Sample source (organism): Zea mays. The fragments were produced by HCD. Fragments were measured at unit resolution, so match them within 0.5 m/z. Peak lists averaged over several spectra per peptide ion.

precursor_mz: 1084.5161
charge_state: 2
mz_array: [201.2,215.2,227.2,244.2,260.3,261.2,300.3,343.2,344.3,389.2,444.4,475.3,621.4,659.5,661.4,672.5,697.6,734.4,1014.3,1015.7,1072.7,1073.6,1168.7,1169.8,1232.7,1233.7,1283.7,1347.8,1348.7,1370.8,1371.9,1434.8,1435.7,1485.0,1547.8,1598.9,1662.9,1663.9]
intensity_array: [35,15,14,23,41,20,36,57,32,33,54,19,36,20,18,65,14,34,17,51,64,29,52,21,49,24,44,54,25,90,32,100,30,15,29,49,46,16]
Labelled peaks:
- y13, 1434.8
- y6, 672.5
- y10, 1072.7
- y4, 444.4
- y12, 1347.8
- y9, 1015.7
- y11, 1232.7
- y15, 1662.9
- y2, 260.3
- b5, 621.4
- b6, 734.4
- b3-H2O, 389.2
- y13 iso1, 1435.7
- y14, 1547.8
- y10 iso1, 1073.6
- y12 iso1, 1348.7
- y11 iso1, 1233.7
- y15 iso1, 1663.9
Matches:
1) DYQVDLSDC[Carbamidomethyl]GPM[Oxidation]VLDALLK	0.99
Modified residues: carbamidomethylation on C9 and oxidation on M12 | Molecular formula: C93H150N22O33S2 | Cleavages seen: 10 of 18 | Residues the ladder does not order: D1-V4, P11-V13, L14-D15, A16-L17, L18-K19